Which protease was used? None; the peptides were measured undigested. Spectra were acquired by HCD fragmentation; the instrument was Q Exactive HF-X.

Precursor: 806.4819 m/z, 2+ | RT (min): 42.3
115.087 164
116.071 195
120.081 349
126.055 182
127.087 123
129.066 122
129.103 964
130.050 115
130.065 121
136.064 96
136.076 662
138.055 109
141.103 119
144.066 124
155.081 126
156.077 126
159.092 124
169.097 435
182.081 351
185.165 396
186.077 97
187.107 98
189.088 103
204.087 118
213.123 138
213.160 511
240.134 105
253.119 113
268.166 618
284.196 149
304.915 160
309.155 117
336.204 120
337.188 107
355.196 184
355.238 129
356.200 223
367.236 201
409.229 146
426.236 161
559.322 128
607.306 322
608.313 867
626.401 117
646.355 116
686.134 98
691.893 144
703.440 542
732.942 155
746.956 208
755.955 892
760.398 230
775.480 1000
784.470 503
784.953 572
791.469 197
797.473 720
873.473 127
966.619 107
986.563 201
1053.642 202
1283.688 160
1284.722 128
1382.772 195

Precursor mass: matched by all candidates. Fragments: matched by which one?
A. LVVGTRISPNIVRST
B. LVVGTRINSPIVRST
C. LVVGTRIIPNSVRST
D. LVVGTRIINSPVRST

D, namely LVVGTRIINSPVRST. How many b and y ions match? 6 for A, 6 for B, 7 for C and 11 for D.

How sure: 99%
Fragment assignments: a2+ at 185.165, y2-H2O+ at 189.088, b2+ at 213.160, y5+ at 559.322, b6+ at 626.401, y6+ at 646.355, y13-NH3++ at 691.893, b13++ at 703.440, b14++ at 746.956, y7+ at 760.398, precursor-H2O++ at 797.473, y8+ at 873.473, b9+ at 966.619, y9+ at 986.563, b10+ at 1053.642, y13-NH3+ at 1382.772